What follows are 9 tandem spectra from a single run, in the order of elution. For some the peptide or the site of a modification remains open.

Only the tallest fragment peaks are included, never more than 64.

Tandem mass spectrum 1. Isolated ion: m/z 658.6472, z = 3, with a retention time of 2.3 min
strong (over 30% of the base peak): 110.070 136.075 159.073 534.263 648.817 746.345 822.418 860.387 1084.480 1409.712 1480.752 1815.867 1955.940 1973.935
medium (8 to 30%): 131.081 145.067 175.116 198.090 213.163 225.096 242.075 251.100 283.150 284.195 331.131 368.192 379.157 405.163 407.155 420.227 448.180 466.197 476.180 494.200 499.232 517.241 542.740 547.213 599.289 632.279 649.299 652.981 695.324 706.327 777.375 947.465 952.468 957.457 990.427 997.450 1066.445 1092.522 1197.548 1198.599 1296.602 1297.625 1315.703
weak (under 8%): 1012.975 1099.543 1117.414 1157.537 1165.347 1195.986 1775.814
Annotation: 175.12 = y(1) +R; 420.23 = y(4) +GTS; 534.26 = y(5) +N; 649.30 = y(6) +D; 746.35 = y(7) +P; 860.39 = y(8) +N; 997.45 = y(9) +H; 499.23 = y(9) 2+; 1084.48 = y(10) +S; 542.74 = y(10) 2+; 1197.55 = y(11) +I; 599.29 = y(11) 2+; 648.82 = y(12) 2+ +V; 1409.71 = y(13) +I; 1480.75 = y(14) +A; 822.42 = y(15) 2+ +Y; 1815.87 = y(17) +GD; 331.13 = b(4); 777.38 = b(8); 517.24 = y(5)-NH3; 198.09 = b(3)-H2O; 476.18 = b(5)-H2O; 547.21 = b(6)-H2O; 131.08 = a(2); 652.98 = precursor-NH3 3+; 1973.94 = precursor; 407.16 = GDYA internal; 110.07 = imm(H); 136.08 = imm(Y)
Proposed sequence: ASGDYAIVISHNPDNGTSR (0.99)
PTMs: none
Observed mass: 1972.920 Da

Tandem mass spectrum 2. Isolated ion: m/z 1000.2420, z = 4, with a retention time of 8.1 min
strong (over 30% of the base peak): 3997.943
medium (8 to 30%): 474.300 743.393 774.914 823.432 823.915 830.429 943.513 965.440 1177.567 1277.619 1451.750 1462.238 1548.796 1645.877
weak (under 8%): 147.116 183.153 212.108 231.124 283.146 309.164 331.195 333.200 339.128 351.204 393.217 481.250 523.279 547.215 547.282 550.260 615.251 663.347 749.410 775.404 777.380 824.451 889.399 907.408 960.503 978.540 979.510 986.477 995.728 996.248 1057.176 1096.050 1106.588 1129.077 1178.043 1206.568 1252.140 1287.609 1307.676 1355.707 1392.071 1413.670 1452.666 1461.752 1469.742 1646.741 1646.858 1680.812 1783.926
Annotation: 474.30 = y(4); 743.39 = y(7) +PGD; 830.43 = y(8) +S; 943.51 = y(9) +I; 1106.59 = y(10) +Y; 1451.75 = y(13) +PTF; 1548.80 = y(14) +P; 774.91 = y(14) 2+; 1645.88 = y(15) +P; 823.43 = y(15) 2+; 1307.68 = y(23) 2+; 1461.75 = y(26) 2+ +PNP; 1287.61 = b(13); 351.20 = b(4)-H3PO4; 615.25 = b(6)-H2O; 663.35 = b(8)-H3PO4; 978.54 = b(11)-H3PO4; 183.15 = a(2); 995.73 = precursor-H2O 4+; 3997.94 = precursor
Proposed sequence: LPAS[Phospho]PSGATTIPNPISSHPYFHPPPTFYISPGDVSLR (0.80); alternatively something else (0.20)
Observed mass: 3996.939 Da

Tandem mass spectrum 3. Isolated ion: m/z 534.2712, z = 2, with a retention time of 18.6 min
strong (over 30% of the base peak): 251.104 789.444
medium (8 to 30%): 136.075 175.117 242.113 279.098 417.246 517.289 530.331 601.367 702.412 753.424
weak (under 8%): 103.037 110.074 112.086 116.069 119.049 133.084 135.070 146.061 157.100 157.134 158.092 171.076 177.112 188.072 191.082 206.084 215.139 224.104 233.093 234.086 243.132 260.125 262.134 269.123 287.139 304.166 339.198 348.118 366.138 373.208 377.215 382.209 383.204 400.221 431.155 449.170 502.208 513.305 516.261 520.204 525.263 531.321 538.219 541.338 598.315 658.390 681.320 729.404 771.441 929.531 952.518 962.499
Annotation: 175.12 = y(1) +R; 304.17 = y(2) +E; 417.25 = y(3) +L; 530.33 = y(4) +I; 601.37 = y(5) +A; 702.41 = y(6) +T; 789.44 = y(7) +S; 952.52 = y(8) +Y; 279.10 = b(2) +DY; 538.22 = b(5) +STA; 158.09 = y(1)-NH3; 287.14 = y(2)-NH3; 400.22 = y(3)-NH3; 513.31 = y(4)-NH3; 771.44 = y(7)-H2O; 348.12 = b(3)-H2O; 449.17 = b(4)-H2O; 520.20 = b(5)-H2O; 251.10 = a(2); 525.26 = precursor-H2O 2+; 242.11 = STA-H2O internal; 260.13 = STA internal; 373.21 = STAI internal; 112.09 = imm(R-NH3); 136.08 = imm(Y)
Proposed sequence: DYSTAILER (0.99)
PTMs: none
Observed mass: 1066.528 Da

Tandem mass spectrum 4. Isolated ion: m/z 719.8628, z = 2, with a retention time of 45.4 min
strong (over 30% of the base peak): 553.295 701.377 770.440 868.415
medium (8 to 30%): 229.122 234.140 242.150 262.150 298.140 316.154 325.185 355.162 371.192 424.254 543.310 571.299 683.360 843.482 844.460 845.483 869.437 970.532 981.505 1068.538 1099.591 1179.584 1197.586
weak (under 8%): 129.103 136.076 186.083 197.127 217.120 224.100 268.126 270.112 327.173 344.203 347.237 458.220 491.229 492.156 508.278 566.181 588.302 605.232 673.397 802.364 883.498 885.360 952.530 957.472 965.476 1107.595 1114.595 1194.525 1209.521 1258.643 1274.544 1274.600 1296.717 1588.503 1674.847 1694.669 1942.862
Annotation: 868.42 = y(8); 981.51 = y(9) +I; 1068.54 = y(10) +S; 1197.59 = y(11) +E; 242.15 = b(3) +AAV; 371.19 = b(4) +E; 458.22 = b(5) +S; 571.30 = b(6) +I; 129.10 = y(1)-H2O; 217.12 = y(2)-NH3; 673.40 = y(7)-H3PO4; 770.44 = y(8)-H3PO4; 1099.59 = y(11)-H3PO4; 1179.58 = y(11)-H2O; 553.30 = b(6)-H2O; 1107.60 = b(12)-H3PO4; 1274.60 = b(13)-H2O; 543.31 = a(6)
Proposed sequence: AAVESIPSGS[Phospho]LLSK (0.50); alternatively AAVESIPS[Phospho]GSLLSK (0.40)
Observed mass: 1437.711 Da

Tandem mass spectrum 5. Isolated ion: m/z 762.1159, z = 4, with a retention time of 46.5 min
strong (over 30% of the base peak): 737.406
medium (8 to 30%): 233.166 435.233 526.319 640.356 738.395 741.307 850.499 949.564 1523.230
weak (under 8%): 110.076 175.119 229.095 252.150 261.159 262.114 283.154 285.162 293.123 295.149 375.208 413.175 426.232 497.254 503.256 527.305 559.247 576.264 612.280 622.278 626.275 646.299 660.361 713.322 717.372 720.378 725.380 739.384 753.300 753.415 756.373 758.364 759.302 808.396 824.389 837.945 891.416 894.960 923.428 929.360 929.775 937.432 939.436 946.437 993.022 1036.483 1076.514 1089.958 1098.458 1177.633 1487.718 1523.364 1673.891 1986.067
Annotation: 175.12 = y(1) +R; 526.32 = y(4) +TLH; 640.36 = y(5) +N; 737.41 = y(6) +P; 850.50 = y(7) +L; 949.56 = y(8) +V; 1673.89 = y(15); 894.96 = y(16) 2+ +D; 993.02 = y(18) 2+ +PV; 1076.51 = y(19) 2+ +S[Phospho]; 261.16 = b(2) +IF; 375.21 = b(3) +N; 295.15 = y(2)-NH3; 720.38 = y(6)-NH3; 559.25 = b(5)-NH3; 1089.96 = b(21)-NH3 2+; 233.17 = a(2); 1523.23 = precursor 2+; 229.10 = NN internal; 426.23 = LPNT internal
Proposed sequence: IFNNSSGSSS[Phospho]PVDGRPADEVVLPNTLHR (0.55); alternatively IFNNSS[Phospho]GSSSPVDGRPADEVVLPNTLHR (0.10); alternatively IFNNSSGS[Phospho]SSPVDGRPADEVVLPNTLHR (0.10); alternatively IFNNSSGSS[Phospho]SPVDGRPADEVVLPNTLHR (0.05); alternatively something else (0.20)
Observed mass: 3044.434 Da

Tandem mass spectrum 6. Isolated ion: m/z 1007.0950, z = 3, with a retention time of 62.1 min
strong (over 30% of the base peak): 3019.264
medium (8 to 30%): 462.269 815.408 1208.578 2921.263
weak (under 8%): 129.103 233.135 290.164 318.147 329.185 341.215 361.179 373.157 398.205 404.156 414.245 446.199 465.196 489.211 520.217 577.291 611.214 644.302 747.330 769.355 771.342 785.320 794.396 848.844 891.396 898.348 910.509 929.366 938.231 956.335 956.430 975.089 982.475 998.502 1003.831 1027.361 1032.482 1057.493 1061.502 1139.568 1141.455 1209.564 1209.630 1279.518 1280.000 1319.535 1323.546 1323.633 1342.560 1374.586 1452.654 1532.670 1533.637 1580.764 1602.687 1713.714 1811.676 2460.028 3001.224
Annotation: 462.27 = y(4); 577.29 = y(5) +D; 982.48 = y(8) +YEL; 1208.58 = y(10) +PE; 1323.63 = y(11) +D; 1452.65 = y(12) +E; 1580.76 = y(13) +K; 1032.48 = y(18) 2+; 329.19 = b(3) +KAE; 611.21 = b(5) +S[Phospho]D; 956.34 = b(8) +SEE; 1027.36 = b(9) +A; 848.84 = b(15) 2+; 1811.68 = b(16) +D; 1279.52 = b(22) 2+; 129.10 = y(1)-H2O; 398.21 = b(4)-H3PO4; 465.20 = b(9)-H3PO4 2+; 1141.46 = b(11)-H3PO4; 1713.71 = b(16)-H3PO4; 2460.03 = b(22)-H3PO4; 1319.54 = b(23)-NH3 2+; 3019.26 = precursor
Proposed sequence: KAES[Phospho]DSEEAPDAEKEDPEYELDPFAK (0.90); alternatively KAESDS[Phospho]EEAPDAEKEDPEYELDPFAK (0.05)
PTMs: phosphorylation on S4
Observed mass: 3018.263 Da

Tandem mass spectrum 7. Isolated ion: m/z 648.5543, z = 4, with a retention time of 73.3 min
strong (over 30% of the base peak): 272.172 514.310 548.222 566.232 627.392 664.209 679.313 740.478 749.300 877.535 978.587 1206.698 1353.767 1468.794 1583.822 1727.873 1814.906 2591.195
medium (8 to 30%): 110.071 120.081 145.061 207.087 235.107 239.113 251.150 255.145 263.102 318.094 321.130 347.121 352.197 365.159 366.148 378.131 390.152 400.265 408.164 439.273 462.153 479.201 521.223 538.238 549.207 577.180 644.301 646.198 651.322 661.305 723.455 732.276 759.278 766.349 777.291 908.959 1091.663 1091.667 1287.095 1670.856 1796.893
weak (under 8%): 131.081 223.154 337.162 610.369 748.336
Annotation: 272.17 = y(2) +PR; 400.27 = y(3) +K; 514.31 = y(4) +N; 627.39 = y(5) +L; 740.48 = y(6) +L; 877.54 = y(7) +H; 439.27 = y(7) 2+; 978.59 = y(8) +T; 1091.67 = y(9) +L; 1206.70 = y(10) +D; 1353.77 = y(11) +F; 1468.79 = y(12) +D; 1583.82 = y(13) +D; 1670.86 = y(14) +S; 1727.87 = y(15) +G; 1814.91 = y(16) +S; 577.18 = b(5); 664.21 = b(6) +S; 777.29 = b(7) +L; 255.15 = y(2)-NH3; 610.37 = y(5)-NH3; 723.46 = y(6)-NH3; 1796.89 = y(16)-H2O; 365.16 = b(4)-H3PO4; 479.20 = b(5)-H3PO4; 566.23 = b(6)-H3PO4; 646.20 = b(6)-H2O; 679.31 = b(7)-H3PO4; 759.28 = b(7)-H2O; 766.35 = b(8)-H3PO4; 131.08 = a(2); 749.30 = a(7); 644.30 = precursor-NH3 4+; 2591.20 = precursor; 145.06 = SG internal; 223.15 = HL-CO internal; 235.11 = DF-CO internal; 239.11 = TH internal; 251.15 = HL internal; 263.10 = DF internal; 318.09 = SDD internal; 347.12 = SGSD internal; 352.20 = LTH internal; 378.13 = DDF internal; 110.07 = imm(H); 120.08 = imm(F)
Proposed sequence: SAS[Phospho]HNSLSGSDDFDLTHLLNKPR (0.60); alternatively S[Phospho]ASHNSLSGSDDFDLTHLLNKPR (0.40)
Observed mass: 2590.188 Da

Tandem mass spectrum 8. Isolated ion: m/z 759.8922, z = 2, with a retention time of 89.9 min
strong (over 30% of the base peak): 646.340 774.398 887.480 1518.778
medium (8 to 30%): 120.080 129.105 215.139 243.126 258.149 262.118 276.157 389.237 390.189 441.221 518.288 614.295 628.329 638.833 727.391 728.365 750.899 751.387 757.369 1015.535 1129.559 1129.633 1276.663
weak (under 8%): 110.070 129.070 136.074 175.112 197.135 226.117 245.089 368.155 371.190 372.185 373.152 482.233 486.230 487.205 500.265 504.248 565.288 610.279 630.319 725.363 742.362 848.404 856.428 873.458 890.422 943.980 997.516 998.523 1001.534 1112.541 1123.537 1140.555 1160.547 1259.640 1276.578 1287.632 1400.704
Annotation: 276.16 = y(2) +EK; 389.24 = y(3) +L; 518.29 = y(4) +E; 646.34 = y(5) +Q; 774.40 = y(6) +Q; 887.48 = y(7) +I; 1015.54 = y(8) +Q; 565.29 = y(9) 2+ +N; 1276.66 = y(10) +F; 638.83 = y(10) 2+; 504.25 = b(4); 873.46 = b(7) +QIQ; 258.15 = y(2)-H2O; 500.27 = y(4)-H2O; 628.33 = y(5)-H2O; 757.37 = y(6)-NH3; 997.52 = y(8)-H2O; 998.52 = y(8)-NH3; 1259.64 = y(10)-NH3; 630.32 = y(10)-NH3 2+; 372.19 = b(3)-H2O; 486.23 = b(4)-H2O; 614.30 = b(5)-H2O; 727.39 = b(6)-H2O; 728.37 = b(6)-NH3; 856.43 = b(7)-NH3; 1112.54 = b(9)-H2O; 215.14 = a(2); 750.90 = precursor-H2O 2+; 751.39 = precursor-NH3 2+; 1518.78 = precursor; 262.12 = FN internal; 371.19 = QEL internal; 120.08 = imm(F)
Proposed sequence: EIFNQIQQELEK (0.99)
PTMs: none
Observed mass: 1517.770 Da

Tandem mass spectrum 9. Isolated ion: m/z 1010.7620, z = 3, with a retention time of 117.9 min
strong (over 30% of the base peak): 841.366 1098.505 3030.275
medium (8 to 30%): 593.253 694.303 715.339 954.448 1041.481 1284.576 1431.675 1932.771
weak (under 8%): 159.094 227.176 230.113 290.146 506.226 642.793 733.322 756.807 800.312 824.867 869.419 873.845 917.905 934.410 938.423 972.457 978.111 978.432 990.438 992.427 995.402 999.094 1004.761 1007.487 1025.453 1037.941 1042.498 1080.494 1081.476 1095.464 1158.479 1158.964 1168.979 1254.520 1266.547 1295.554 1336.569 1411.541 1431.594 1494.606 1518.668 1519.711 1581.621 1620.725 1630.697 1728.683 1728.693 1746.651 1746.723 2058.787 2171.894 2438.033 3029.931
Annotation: 290.15 = y(2) +DR; 506.23 = y(4) +SE; 593.25 = y(5) +S; 694.30 = y(6) +T; 841.37 = y(7) +F; 954.45 = y(8) +I; 1041.48 = y(9) +S; 1098.51 = y(10) +G; 1284.58 = y(11) +W; 642.79 = y(11) 2+; 1431.68 = y(12) +F; 1518.67 = y(13) +S; 1158.48 = y(22) 2+; 1336.57 = y(25) 2+ +AER; 230.11 = b(3) +SAA; 715.34 = b(7); 869.42 = b(9) +PG; 1411.54 = b(15); 756.81 = b(16) 2+ +T; 800.31 = b(17) 2+ +S; 1746.72 = b(18) +F; 873.85 = b(18) 2+; 1932.77 = b(19) +W; 995.40 = b(20) 2+ +G; 1095.46 = b(22) 2+ +SI; 1168.98 = b(23) 2+ +F; 2438.03 = b(24) +T; 1080.49 = y(10)-H2O; 1081.48 = y(10)-NH3; 938.42 = b(10)-H3PO4; 1025.45 = b(11)-H3PO4; 1494.61 = b(16)-H2O; 1581.62 = b(17)-H2O; 1728.68 = b(18)-H2O; 824.87 = b(18)-H3PO4 2+; 917.91 = b(19)-H3PO4 2+; 2058.79 = b(21)-H2O; 2171.89 = b(22)-H2O; 1254.52 = b(25)-NH3 2+; 978.11 = precursor-H3PO4 3+; 1004.76 = precursor-H2O 3+; 3030.28 = precursor; 159.09 = imm(W)
Proposed sequence: SAAEAERPGS[Phospho]SGSGSTSFWGSIFTSSEDR (0.45); alternatively SAAEAERPGSS[Phospho]GSGSTSFWGSIFTSSEDR (0.30); alternatively SAAEAERPGSSGS[Phospho]GSTSFWGSIFTSSEDR (0.20); alternatively SAAEAERPGSSGSGS[Phospho]TSFWGSIFTSSEDR (0.05)
Observed mass: 3029.264 Da

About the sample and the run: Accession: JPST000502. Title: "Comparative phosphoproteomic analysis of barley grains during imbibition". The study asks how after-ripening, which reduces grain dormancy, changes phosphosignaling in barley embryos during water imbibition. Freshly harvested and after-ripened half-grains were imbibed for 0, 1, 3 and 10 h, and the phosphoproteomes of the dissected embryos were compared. Embryos from imbibed half-grains were extracted in 8 M urea, digested with Lys-C and trypsin, and SDB-XC desalted. Phosphopeptides were enriched by HAMMOC titania tips and analysed by LC-MS/MS on a TripleTOF 5600. Experimental condition: organism: Hordeum vulgare; strain: Golden Promise; material: embryo; extract: phosphopeptide enrichment (HAMMOC, titania). Digested with trypsin. Analysis was carried out on TripleTOF 5600.